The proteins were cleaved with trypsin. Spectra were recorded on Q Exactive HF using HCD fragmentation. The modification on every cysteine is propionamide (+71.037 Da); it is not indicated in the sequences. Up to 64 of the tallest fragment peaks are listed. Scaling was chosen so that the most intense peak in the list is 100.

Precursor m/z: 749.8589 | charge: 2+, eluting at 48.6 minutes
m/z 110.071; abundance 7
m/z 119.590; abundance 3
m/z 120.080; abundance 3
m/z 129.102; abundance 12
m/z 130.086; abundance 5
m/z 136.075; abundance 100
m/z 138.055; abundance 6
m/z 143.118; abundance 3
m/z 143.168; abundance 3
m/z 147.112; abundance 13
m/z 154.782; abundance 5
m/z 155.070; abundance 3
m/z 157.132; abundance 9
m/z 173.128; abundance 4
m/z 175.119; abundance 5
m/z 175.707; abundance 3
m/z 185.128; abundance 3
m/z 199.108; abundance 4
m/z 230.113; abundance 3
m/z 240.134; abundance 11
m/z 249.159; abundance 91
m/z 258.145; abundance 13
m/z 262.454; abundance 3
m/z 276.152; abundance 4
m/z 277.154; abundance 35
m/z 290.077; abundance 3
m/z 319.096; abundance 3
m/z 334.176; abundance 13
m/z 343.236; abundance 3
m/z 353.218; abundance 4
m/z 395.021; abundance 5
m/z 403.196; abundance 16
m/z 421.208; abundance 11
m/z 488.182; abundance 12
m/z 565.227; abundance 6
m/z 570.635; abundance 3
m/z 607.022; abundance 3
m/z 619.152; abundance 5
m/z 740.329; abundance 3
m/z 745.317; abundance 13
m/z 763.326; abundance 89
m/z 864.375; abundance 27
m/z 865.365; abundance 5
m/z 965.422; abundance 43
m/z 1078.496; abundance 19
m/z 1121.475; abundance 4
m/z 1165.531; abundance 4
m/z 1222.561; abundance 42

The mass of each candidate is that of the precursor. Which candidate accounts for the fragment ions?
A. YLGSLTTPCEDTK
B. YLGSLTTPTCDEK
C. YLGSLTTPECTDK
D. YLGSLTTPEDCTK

The peptide is YLGSLTTPTCDEK (B). b and y ions matched to peaks: 10 for A, 12 for B, 10 for C and 10 for D.

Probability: 0.99
Peaks accounted for:
* 147.112 = y1
* 276.152 = y2
* 565.227 = y4
* 763.326 = y6
* 864.375 = y7
* 965.422 = y8
* 1078.496 = y9
* 1165.531 = y10
* 1222.561 = y11
* 277.154 = b2
* 334.176 = b3
* 421.208 = b4
* 129.102 = y1-18
* 130.086 = y1-17
* 258.145 = y2-18
* 745.317 = y6-18
* 403.196 = b4-18
* 249.159 = a2
* 199.108 = TP internal
* 488.182 = PTCD internal
* 136.075 = imm. Y